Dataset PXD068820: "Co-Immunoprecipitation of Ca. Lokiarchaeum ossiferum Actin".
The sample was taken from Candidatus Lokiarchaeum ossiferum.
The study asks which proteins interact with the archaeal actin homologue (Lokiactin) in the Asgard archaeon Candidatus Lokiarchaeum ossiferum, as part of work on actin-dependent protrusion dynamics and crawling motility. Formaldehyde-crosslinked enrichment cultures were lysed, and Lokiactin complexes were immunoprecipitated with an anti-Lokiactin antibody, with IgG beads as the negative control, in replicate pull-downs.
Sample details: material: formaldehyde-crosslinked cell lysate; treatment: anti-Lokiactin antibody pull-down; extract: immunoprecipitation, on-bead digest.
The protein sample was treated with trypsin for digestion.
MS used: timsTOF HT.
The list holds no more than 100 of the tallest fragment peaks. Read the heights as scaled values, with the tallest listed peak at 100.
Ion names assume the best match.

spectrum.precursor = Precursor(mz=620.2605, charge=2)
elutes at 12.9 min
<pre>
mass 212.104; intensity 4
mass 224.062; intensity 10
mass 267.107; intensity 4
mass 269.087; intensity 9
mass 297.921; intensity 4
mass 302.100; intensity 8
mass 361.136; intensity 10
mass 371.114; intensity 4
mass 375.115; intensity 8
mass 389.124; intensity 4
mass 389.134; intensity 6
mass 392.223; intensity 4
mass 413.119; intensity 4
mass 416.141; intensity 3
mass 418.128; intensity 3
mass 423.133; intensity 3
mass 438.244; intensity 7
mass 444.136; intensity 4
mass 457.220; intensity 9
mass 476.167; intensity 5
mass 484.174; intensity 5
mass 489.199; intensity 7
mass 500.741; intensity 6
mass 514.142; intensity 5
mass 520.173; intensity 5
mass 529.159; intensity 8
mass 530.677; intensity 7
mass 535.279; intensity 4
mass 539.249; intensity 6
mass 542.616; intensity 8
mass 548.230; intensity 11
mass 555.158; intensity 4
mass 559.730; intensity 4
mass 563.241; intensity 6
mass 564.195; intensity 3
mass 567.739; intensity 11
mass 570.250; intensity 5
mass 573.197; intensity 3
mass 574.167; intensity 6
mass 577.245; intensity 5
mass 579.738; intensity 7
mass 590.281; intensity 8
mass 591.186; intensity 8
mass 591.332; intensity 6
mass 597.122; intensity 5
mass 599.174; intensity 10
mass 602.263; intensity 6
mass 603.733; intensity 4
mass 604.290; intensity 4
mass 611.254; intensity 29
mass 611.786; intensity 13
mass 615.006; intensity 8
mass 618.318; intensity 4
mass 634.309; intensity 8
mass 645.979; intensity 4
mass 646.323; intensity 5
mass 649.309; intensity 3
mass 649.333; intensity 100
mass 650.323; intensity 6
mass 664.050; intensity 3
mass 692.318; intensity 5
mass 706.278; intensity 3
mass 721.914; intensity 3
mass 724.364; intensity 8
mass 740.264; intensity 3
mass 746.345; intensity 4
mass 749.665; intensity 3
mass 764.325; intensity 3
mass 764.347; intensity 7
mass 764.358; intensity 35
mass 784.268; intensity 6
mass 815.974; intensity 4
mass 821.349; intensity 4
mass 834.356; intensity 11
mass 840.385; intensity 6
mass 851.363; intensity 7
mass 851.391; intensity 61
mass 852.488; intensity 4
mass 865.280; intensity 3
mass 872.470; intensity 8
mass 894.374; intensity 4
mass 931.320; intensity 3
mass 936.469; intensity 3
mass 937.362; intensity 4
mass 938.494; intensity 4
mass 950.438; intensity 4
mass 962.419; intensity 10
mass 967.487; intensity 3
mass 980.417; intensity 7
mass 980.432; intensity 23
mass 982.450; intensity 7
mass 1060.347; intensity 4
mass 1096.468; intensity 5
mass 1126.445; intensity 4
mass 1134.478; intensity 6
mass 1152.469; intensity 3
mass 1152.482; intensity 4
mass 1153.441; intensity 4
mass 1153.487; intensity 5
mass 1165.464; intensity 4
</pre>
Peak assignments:
y5 649.333
y6 764.358
y7 851.391
y8 980.432
y9²⁺ 548.230
y10 1152.482
b4 389.134
b5 476.167
b6 591.186
y6-H2O 746.345
y7-NH3 834.356
y8-H2O 962.419
y10-H2O 1134.478
y10-H2O²⁺ 567.739
b4-H2O 371.114
b8-H2O 784.268
a4 361.136
precursor-H2O²⁺ 611.254
int(PN) 212.104
int(GDE) 302.100
y10 iso1 1153.487
Ranked matches:
#1 SGDESDPNYQK (high, 99%)
Mods: none | Formula: C50H74N14O23 | Calculated mass: 1238.5051 Da | Error: +1.1 ppm | Explained intensity: 47% | Bond coverage: 6 of 10 | Taxon: Candidatus Lokiarchaeum